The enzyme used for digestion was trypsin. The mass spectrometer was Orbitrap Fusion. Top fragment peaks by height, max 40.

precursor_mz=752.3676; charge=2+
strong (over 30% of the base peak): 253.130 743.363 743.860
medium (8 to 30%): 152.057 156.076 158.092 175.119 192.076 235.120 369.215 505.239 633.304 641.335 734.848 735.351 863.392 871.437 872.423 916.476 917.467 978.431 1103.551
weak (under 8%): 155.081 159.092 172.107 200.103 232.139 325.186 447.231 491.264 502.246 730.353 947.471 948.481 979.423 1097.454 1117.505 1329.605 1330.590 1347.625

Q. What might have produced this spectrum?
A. QAGIRDTEWSQGR
Chance of being right: 99%

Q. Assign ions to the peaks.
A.
158.092	y1-NH3
159.092	Imm-W
172.107	a2
175.119	y1
200.103	b2
232.139	y2
447.231	y4
633.304	y5
641.335	b6
743.363	p-H2O²⁺
743.860	p-NH3²⁺
863.392	y7
871.437	b8
978.431	y8
1117.505	y9-NH3
1329.605	b12

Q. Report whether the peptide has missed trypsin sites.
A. 1 missed, following R5.

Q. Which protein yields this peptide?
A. Uncharacterized protein (SPO2180, Q5LRF0, Ruegeria pomeroyi), residues 32 to 44.

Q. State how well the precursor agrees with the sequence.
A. The computed m/z is 752.3686; the error is therefore -1.3 ppm.

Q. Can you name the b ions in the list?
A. b2, b6, b8 and b12.